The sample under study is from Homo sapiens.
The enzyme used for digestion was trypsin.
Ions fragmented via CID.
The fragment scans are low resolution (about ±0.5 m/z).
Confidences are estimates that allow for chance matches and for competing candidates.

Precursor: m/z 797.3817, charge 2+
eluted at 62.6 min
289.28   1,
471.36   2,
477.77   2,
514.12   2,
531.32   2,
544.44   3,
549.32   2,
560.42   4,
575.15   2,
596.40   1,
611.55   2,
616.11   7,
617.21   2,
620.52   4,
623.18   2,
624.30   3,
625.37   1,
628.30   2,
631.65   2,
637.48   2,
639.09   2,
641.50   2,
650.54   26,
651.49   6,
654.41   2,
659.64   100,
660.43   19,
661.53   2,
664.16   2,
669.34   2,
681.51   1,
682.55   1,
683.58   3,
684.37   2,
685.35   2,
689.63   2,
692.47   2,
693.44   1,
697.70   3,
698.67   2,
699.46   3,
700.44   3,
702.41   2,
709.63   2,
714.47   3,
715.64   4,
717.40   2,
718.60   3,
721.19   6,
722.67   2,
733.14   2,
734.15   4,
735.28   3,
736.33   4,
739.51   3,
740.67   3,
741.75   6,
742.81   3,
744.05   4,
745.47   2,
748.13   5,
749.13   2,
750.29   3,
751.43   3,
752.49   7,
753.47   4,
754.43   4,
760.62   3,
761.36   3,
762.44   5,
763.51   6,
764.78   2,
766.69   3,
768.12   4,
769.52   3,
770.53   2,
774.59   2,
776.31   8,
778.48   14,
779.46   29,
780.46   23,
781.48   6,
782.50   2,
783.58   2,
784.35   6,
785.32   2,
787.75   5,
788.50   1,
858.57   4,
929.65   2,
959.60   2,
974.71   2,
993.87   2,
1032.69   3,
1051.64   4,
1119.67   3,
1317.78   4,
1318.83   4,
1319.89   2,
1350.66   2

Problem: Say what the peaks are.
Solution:
| m/z | ion |
|---|---|
| 544.44 | b5-H2O |
| 549.32 | y4 |
| 620.52 | y5 |
| 650.54 | y11-H2O++ |
| 659.64 | y11++ |
| 736.33 | b6 |
| 858.57 | y7 |
| 1119.67 | y9 |
| 1317.78 | y11 |
| 1318.83 | y11 isotope |

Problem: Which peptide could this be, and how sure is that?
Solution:
- LYPTSC(+71.04)HTAC(+57.02)TLR | good

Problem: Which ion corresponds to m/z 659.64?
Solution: The peak at m/z 659.64 is assigned to y11++, which represents the last 11 residues (PTSCHTACTLR), charge 2+.

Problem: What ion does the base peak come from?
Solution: The peak at m/z 659.64 comes from y11++, that is, the last 11 residues (PTSCHTACTLR), charge 2+.

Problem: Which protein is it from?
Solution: Lactadherin (MFGE8, Q08431), residues 207 to 219.